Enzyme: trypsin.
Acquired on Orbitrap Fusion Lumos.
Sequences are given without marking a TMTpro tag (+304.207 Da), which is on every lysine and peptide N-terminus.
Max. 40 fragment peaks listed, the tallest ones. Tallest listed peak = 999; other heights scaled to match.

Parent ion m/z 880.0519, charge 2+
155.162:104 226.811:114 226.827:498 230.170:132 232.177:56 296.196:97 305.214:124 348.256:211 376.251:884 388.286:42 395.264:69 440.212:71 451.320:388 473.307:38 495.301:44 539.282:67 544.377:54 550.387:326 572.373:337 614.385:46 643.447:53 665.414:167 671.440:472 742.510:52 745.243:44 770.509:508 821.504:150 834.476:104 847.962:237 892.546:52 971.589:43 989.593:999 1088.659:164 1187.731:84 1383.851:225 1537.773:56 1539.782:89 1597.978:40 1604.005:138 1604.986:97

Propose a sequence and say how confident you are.
  APVVVPAGVDVK | 0.99

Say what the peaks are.
y(7) at 989.593, b(1) at 376.251, b(5) at 770.509, b(4) at 671.440, y(1) at 451.320, b(3) at 572.373, y(2) at 550.387, y(11) at 1383.851, a(1) at 348.256, y(3) at 665.414, y(8) at 1088.659, y(5) at 821.504, cleaved tag at 305.214, int. PVV at 296.196, y(9) at 1187.731, int. PAGVD at 440.212, int. PVVV at 395.264, int. PAGVDV at 539.282, a(3) at 544.377, a(4) at 643.447, a(5) at 742.510, y(6) at 892.546, y(7)^2 at 495.301, y(7)-18 at 971.589, b(2) at 473.307

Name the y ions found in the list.
y1, y2, y3, y5, y6, y7, y8, y9 and y11.

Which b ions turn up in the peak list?
b1, b2, b3, b4 and b5.

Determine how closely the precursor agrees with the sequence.
Error in ppm: -0.5 (calculated m/z 880.0523).